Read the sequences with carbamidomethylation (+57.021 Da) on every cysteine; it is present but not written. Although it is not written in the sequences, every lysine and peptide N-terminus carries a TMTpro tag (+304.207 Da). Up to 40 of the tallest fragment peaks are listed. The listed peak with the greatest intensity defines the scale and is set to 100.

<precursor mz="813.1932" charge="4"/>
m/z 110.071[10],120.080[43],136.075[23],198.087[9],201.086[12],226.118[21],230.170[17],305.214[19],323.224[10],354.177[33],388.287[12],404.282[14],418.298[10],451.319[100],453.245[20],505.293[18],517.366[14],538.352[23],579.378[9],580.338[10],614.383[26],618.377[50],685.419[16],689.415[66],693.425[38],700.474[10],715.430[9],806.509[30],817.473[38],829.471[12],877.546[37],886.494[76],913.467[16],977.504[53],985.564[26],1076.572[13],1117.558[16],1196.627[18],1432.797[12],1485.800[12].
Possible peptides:
1. EALAQCVLAEIPQQVVGYFNTYK, probability 99%
Modified residues: only the fixed ones
Formula: C136[13C]14H235N31[15N]4O42S
Calculated mass: 3248.7401 Da
Matched intensity: 59%
Backbone bonds with an ion: 11 of 22
Protein match: Copine-3 (Cpne3, Q8BT60)
Organism: Mus musculus
Order not fixed by the main ion series: E1-A2, L8-V16, G17-F19
Fragment annotation: 451.319: y_1, 614.383: y_2, 715.430: y_3, 829.471: y_4, 1196.627: y_7, 505.293: b_2, 618.377: b_3, 689.415: b_4, 817.473: b_5, 977.504: b_6, 1076.572: b_7, 1485.800: b_11-NH3, 201.086: AE internal, 226.118: PQ internal, 354.177: PQQ internal, 453.245: PQQV internal, 120.080: immonium F, 136.075: immonium Y, 305.214: intact tag

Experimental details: Species sampled: Mus musculus. Experimental condition: material: chondrocytes; extract: total protein (unenriched); fraction: 06. The protein sample was treated with trypsin for digestion. For these measurements the instrument was Orbitrap Fusion Lumos.